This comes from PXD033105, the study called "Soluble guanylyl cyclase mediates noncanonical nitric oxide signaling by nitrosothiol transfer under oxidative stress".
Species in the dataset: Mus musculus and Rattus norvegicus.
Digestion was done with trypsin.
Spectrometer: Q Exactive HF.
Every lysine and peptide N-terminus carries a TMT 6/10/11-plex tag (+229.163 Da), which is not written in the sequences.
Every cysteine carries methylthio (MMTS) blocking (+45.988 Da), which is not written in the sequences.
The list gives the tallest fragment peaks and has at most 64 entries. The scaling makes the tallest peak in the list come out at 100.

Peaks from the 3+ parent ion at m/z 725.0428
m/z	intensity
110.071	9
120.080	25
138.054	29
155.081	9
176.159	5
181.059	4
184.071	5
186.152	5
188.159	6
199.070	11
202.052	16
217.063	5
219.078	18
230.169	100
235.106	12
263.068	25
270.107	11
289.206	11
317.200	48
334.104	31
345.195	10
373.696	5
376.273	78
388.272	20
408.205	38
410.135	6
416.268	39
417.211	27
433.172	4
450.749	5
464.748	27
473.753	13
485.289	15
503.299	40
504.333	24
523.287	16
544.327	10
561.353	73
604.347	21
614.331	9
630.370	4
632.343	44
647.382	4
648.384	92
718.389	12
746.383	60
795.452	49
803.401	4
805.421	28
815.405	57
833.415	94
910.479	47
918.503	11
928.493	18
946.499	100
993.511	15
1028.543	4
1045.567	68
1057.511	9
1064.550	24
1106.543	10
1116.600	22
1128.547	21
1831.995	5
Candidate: SVSENSLVAM[+15.9949]DFSGQK - secure
Modifications: oxidation on M10; Precursor mass error: -3.3 ppm; Intensity explained: 83%; Backbone bonds with an ion: 15 of 15; Protein match: Growth factor receptor-bound protein 14 (Grb14, O88900); Residues: 368-383; Measured neutral mass: 2172.107 Da; Order not fixed by the main ion series: none
Peaks accounted for: 376.273 y1, 504.333 y2, 561.353 y3, 648.384 y4, 795.452 y5, 910.479 y6, 1057.511 y7, 1128.547 y8, 317.200 b1, 416.268 b2, 503.299 b3, 632.343 b4, 746.383 b5, 833.415 b6, 946.499 b7, 1045.567 b8, 1116.600 b9, 544.327 y3-17, 630.370 y4-18, 993.511 y7-64, 1064.550 y8-64, 485.289 b3-18, 614.331 b4-18, 815.405 b6-18, 928.493 b7-18, 1028.543 b8-17, 289.206 a1, 388.272 a2, 604.347 a4, 718.389 a5, 805.421 a6, 918.503 a7, 219.078 AM[+15.9949] internal, 235.106 FS internal, 263.068 M[+15.9949]D internal, 334.104 AM[+15.9949]D internal, 410.135 M[+15.9949]DF internal, 433.172 VAM[+15.9949]D internal, 120.080 imm F, 230.169 cleaved tag